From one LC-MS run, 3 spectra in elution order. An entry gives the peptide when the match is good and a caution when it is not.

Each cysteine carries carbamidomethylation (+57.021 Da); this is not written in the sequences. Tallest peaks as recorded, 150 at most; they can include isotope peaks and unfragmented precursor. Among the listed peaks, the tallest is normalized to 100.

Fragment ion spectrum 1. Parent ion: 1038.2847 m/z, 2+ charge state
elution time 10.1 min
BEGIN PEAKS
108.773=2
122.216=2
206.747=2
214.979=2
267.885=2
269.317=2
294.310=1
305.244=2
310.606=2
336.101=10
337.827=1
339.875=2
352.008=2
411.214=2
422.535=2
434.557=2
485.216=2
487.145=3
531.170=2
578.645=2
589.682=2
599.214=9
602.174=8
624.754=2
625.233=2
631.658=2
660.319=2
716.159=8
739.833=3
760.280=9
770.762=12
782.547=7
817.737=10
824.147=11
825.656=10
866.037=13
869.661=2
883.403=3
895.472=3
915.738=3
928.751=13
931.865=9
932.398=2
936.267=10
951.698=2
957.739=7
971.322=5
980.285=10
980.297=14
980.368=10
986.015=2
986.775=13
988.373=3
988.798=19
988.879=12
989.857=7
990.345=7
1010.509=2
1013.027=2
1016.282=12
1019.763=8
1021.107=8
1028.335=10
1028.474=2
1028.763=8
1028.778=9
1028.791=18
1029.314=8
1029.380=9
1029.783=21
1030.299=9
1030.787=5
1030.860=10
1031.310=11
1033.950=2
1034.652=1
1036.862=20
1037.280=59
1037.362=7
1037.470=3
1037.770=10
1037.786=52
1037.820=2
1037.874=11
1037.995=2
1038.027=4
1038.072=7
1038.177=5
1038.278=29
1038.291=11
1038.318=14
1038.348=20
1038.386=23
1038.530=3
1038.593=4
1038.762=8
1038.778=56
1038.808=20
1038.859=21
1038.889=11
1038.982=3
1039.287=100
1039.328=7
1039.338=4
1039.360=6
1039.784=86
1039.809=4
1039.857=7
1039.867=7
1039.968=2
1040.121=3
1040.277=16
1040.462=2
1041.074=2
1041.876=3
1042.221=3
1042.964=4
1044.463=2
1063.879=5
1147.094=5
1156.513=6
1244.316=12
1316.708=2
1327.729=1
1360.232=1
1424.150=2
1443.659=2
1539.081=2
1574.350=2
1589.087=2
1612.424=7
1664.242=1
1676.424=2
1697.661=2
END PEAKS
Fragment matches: no ion series assigned
Rank 1: none found

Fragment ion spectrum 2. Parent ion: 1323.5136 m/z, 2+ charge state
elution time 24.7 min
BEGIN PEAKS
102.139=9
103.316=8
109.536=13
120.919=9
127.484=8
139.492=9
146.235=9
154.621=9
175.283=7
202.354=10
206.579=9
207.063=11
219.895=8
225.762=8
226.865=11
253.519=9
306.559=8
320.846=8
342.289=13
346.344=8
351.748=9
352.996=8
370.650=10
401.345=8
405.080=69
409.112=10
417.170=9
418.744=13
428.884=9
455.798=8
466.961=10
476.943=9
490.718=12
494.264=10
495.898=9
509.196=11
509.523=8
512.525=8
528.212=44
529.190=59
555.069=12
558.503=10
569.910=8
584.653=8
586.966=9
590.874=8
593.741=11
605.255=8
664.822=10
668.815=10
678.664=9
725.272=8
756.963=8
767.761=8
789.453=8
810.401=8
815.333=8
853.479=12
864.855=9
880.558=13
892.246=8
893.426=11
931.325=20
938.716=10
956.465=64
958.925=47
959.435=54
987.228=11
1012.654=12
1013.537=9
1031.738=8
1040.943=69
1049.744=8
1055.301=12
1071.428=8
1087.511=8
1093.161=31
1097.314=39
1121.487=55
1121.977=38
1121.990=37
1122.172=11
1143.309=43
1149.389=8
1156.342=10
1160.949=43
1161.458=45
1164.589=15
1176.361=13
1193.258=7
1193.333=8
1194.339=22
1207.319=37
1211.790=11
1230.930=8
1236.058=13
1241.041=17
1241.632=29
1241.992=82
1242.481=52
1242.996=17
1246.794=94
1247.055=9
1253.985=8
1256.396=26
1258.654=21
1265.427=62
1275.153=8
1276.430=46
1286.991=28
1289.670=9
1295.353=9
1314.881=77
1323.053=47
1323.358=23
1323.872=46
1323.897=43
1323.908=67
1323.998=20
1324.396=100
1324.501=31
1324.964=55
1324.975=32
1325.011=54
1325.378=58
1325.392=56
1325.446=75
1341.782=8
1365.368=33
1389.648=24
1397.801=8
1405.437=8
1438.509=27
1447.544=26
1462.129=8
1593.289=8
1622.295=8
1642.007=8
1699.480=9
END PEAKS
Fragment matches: no ion series assigned
Rank 1: unidentified

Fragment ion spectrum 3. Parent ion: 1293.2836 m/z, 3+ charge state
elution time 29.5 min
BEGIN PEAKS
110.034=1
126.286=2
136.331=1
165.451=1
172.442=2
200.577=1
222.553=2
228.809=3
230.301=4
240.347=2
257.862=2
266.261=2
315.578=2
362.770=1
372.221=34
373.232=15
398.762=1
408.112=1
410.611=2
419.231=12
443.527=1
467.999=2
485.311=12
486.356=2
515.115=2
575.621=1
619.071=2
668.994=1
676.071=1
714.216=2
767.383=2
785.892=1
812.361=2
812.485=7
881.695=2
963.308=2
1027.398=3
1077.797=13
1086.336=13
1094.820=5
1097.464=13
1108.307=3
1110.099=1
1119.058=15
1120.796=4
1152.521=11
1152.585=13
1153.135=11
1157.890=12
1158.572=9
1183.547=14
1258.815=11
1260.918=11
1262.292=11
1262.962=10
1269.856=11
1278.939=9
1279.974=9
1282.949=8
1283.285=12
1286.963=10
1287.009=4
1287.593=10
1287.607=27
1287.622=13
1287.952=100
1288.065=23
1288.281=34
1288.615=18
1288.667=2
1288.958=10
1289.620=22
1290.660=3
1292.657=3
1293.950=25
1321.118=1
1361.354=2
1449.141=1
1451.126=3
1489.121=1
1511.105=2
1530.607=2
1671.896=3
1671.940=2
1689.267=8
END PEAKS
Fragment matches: no ion series assigned
Rank 1: unidentified

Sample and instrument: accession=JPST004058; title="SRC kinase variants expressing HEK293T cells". The sample originates from Homo sapiens. HEK293T cells expressing GFP-fused SRC kinase domain variants were compared with GFP-only control cells. Phosphopeptides were enriched and analysed by phosphoproteomics to study the effects of the variants. Experimental condition: strain: HEK293T; material: cell lysate; extract: TiO2 phosphopeptide enrichment. The peptides come from proteins digested with trypsin.